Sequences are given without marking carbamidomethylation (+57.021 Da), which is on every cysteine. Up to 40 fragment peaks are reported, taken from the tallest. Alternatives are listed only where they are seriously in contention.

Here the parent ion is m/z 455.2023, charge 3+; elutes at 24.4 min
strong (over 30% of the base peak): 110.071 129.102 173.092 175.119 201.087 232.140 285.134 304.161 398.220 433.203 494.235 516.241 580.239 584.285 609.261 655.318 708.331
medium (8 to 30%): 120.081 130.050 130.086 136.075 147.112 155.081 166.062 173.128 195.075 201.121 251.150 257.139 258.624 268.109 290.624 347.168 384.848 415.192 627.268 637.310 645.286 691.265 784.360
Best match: FHLGEAEM[Oxidation]EER 0.99
PTMs: oxidation on M8
Chemical formula: C57H86N16O21S
Precursor error: -1.7 ppm
Bond coverage: 8 of 10
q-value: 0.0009
Source protein: LanC-like protein 2 (Lancl2, Q9JJK2)
Position in protein: 11-21
Organism: Mus musculus
Precursor neutral mass: 1362.585 Da
Order not shown by the fragments: F1-H2, G4-E5
Peaks accounted for: [(175.119, "y1+"), (304.161, "y2+"), (433.203, "y3+"), (580.239, "y4+"), (290.624, "y4++"), (285.134, "b2+"), (398.220, "b3+"), (584.285, "b5+"), (655.318, "b6+"), (784.360, "b7+"), (415.192, "y3-H2O+"), (516.241, "y4-CH4SO+"), (258.624, "y4-CH4SO++"), (645.286, "y5-CH4SO+"), (691.265, "y5-H2O+"), (637.310, "b6-H2O+"), (257.139, "a2+"), (173.092, "int. EA-CO"), (201.087, "int. EA"), (251.150, "int. HL"), (110.071, "H immonium"), (120.081, "F immonium")]

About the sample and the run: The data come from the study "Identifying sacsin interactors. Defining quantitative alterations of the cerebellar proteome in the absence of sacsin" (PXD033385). Species listed for the study: Homo sapiens and Mus musculus. Conditions of this sample: strain: C57BL/6; material: cerebellum; genotype: wild type; extract: whole tissue lysate (8 M urea); method: Orbitrap Exploris 480. Proteolytic enzyme: trypsin. Tandem mass spectra were obtained by HCD.